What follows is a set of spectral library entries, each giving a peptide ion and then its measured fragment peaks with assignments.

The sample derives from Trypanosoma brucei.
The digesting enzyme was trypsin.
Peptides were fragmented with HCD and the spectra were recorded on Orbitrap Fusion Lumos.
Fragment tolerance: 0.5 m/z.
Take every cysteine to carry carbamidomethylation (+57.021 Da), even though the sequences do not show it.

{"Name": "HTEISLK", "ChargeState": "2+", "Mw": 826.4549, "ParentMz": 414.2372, "mz": [110.19, 114.22, 116.18, 118.14, 120.18, 122.22, 129.20, 130.21, 132.21, 147.15, 166.17, 175.17, 176.18, 195.14, 199.23, 220.25, 231.16, 239.14, 249.26, 260.25, 264.22, 297.93, 301.12, 306.15, 308.27, 345.04, 347.28, 352.25, 360.21, 368.19, 396.26, 481.30, 532.28, 550.30, 551.28, 568.26, 594.38, 602.32, 690.42, 705.43], "relInt": [100, 12, 15, 8, 11, 14, 38, 42, 35, 38, 8, 16, 27, 12, 14, 39, 12, 22, 9, 11, 36, 9, 11, 8, 15, 39, 11, 13, 8, 14, 9, 12, 11, 22, 8, 8, 12, 19, 8, 9], "assignment": ["", "", "", "", "", "", "y1-H2O", "", "", "y1", "", "", "", "", "", "", "", "b2", "", "y2", "", "", "", "", "", "", "y3", "", "", "b3", "", "b4", "", "b5-H2O", "", "b5", "", "", "y6", ""]}
Estimated confidence: 99%